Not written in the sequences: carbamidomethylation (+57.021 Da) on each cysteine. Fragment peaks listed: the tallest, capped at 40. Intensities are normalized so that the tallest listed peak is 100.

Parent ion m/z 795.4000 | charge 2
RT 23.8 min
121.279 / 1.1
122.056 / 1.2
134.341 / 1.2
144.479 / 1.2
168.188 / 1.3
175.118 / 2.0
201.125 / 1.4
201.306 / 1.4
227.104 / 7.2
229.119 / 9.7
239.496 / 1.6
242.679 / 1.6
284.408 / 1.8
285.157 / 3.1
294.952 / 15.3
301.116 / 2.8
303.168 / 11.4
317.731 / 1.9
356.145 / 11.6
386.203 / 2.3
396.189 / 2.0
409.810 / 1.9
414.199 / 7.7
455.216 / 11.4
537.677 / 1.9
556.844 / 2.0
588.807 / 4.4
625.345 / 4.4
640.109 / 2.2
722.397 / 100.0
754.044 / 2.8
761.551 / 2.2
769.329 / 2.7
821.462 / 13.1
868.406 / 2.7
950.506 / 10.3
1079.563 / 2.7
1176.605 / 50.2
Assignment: LDGQPEEVPPPQGAR
Confidence in the match: very high, 99%
Formula: C68H108N20O24 | Theoretical neutral mass: 1588.7845 Da | Error: +0.6 ppm | Backbone bonds with an ion: 8 of 14 | Protein match: E3 ubiquitin-protein ligase rififylin (RFFL, Q8WZ73) | Taxon: Homo sapiens | Precursor neutral mass: 1588.785 Da | Residues the ladder does not order: L1-D2, G3-Q4, P10-A14
Ions assigned:
121.279 / 1.1 = ?
122.056 / 1.2 = ?
134.341 / 1.2 = ?
144.479 / 1.2 = ?
168.188 / 1.3 = ?
175.118 / 2.0 = y1
201.125 / 1.4 = a2
201.306 / 1.4 = ?
227.104 / 7.2 = internal-PE
229.119 / 9.7 = b2
239.496 / 1.6 = ?
242.679 / 1.6 = ?
284.408 / 1.8 = ?
285.157 / 3.1 = ?
294.952 / 15.3 = ?
301.116 / 2.8 = internal-DGQ
303.168 / 11.4 = ?
317.731 / 1.9 = ?
356.145 / 11.6 = internal-PEE
386.203 / 2.3 = a4
396.189 / 2.0 = b4-H2O
409.810 / 1.9 = ?
414.199 / 7.7 = b4
455.216 / 11.4 = internal-PEEV
537.677 / 1.9 = ?
556.844 / 2.0 = ?
588.807 / 4.4 = y11++
625.345 / 4.4 = y6
640.109 / 2.2 = ?
722.397 / 100.0 = y7
754.044 / 2.8 = ?
761.551 / 2.2 = ?
769.329 / 2.7 = b7
821.462 / 13.1 = y8
868.406 / 2.7 = b8
950.506 / 10.3 = y9
1079.563 / 2.7 = y10
1176.605 / 50.2 = y11

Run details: The sample was prepared from Homo sapiens. Fragment ions were generated by HCD.